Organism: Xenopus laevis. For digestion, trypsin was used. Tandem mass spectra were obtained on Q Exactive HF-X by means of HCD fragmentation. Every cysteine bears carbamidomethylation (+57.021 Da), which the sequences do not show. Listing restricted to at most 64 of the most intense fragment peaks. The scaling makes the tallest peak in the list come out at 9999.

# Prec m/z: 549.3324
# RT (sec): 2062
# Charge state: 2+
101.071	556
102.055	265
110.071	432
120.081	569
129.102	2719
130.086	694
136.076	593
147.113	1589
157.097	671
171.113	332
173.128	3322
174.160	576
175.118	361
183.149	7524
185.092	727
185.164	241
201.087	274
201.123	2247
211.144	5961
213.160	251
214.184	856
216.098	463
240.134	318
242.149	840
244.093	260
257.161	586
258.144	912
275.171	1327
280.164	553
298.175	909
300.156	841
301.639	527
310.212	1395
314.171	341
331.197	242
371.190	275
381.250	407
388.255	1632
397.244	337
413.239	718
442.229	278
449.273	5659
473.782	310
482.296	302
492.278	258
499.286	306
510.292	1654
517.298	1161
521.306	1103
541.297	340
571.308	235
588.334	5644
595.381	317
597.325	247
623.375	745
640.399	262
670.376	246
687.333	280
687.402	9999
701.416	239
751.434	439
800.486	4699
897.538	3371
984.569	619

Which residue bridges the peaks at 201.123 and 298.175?
It works out to 97.052, which fits proline (P) (residue mass 97.053).

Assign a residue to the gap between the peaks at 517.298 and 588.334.
The match is alanine (A): gap 71.036, residue mass 71.037.

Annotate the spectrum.
101.071 (imm. Q); 102.055 (imm. E); 129.102 (y1-H2O); 130.086 (y1-NH3); 147.113 (y1); 157.097 (internal-SP-CO); 171.113 (internal-VA); 173.128 (a2); 183.149 (internal-PL-CO); 185.092 (internal-SP); 185.164 (internal-LV-CO); 201.087 (internal-AE); 201.123 (b2); 211.144 (internal-PL); 213.160 (internal-LV); 242.149 (internal-LQ); 257.161 (y2-H2O); 258.144 (y2-NH3); 275.171 (y2); 280.164 (b3-H2O); 298.175 (b3); 300.156 (internal-VAE); 310.212 (internal-PLV); 314.171 (internal-AEL); 371.190 (internal-ELQ); 381.250 (internal-PLVA); 388.255 (y3); 397.244 (internal-SPLV); 413.239 (internal-LVAE); 442.229 (internal-AELQ); 449.273 (y8²⁺); 499.286 (y4-H2O); 510.292 (internal-PLVAE); 517.298 (y4); 571.308 (y5-NH3); 588.334 (y5); 623.375 (internal-PLVAEL); 670.376 (y6-NH3); 687.402 (y6); 800.486 (y7); 897.538 (y8); 984.569 (y9)

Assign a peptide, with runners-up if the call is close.
  ISPLVAELQK (very high, 99%)

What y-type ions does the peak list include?
y1, y2, y3, y4, y5, y6, y7, y8 and y9.

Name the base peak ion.
The signal at m/z 687.402 is annotated y6: the last 6 residues (VAELQK), charge 1+.

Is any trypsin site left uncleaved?
No missed cleavages.

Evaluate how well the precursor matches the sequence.
The mass error is +0.9 ppm, as the calculated m/z is 549.3319.